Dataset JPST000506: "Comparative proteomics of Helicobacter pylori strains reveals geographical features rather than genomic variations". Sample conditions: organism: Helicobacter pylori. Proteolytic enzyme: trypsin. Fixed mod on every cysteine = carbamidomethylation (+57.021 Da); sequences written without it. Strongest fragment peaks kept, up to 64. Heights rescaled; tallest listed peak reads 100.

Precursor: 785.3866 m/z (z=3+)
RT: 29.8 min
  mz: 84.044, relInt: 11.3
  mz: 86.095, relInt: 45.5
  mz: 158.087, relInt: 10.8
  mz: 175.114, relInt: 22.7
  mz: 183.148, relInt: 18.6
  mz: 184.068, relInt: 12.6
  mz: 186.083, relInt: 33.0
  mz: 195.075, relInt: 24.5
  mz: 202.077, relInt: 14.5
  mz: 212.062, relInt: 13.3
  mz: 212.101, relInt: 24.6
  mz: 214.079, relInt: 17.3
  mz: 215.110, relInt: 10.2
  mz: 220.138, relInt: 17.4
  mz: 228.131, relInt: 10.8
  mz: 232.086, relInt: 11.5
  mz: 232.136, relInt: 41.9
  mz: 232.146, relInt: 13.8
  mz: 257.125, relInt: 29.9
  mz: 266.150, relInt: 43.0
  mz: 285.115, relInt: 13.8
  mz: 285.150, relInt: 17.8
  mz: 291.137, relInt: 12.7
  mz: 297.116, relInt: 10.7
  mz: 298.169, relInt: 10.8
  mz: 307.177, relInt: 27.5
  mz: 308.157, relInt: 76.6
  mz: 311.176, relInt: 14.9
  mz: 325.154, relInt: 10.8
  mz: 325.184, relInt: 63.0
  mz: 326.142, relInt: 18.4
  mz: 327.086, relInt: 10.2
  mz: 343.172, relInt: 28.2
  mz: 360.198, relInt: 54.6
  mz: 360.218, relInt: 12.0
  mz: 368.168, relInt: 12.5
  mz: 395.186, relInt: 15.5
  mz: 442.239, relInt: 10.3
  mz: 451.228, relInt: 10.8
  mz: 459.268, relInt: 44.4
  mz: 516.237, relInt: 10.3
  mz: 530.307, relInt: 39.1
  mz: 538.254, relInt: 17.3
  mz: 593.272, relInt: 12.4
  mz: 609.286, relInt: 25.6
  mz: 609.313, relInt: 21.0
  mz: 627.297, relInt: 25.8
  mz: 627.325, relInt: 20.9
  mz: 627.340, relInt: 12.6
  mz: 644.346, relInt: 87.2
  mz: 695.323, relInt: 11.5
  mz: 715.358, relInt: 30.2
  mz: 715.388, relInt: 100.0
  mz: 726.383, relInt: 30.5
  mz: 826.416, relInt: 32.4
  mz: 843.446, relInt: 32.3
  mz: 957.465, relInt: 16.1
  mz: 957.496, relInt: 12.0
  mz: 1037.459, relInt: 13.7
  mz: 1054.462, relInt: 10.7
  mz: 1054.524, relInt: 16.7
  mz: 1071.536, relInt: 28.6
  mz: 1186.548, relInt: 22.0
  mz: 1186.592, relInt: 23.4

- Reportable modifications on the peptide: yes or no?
  No, there is none to report.

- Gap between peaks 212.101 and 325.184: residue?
  They sit 113.083 apart, and that matches leucine or isoleucine (L/I) (residue mass 113.084).

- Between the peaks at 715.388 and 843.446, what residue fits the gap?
  Gap: 128.058 | Match: glutamine (Q) | Residue mass: 128.059

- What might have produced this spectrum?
  NPISGSAVNSAGIDNNQANAVQGR
Match confidence: 99%

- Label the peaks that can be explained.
  y(2) at 232.136, y(3) at 360.198, y(4) at 459.268, y(5) at 530.307, y(6) at 644.346, y(7) at 715.388, y(8) at 843.446, y(9) at 957.496, y(10) at 1071.536, y(11) at 1186.548, b(2) at 212.101, b(3) at 325.184, b(8) at 726.383, y(2)-NH3 at 215.110, y(3)-NH3 at 343.172, y(4)-NH3 at 442.239, y(6)-NH3 at 627.325, y(8)-NH3 at 826.416, b(2)-NH3 at 195.075, b(3)-H2O at 307.177, b(3)-NH3 at 308.157, b(4)-NH3 at 395.186, b(5)-H2O at 451.228, b(6)-H2O at 538.254, internal-ANA at 257.125, imm Q-NH3 at 84.044, imm L/I at 86.095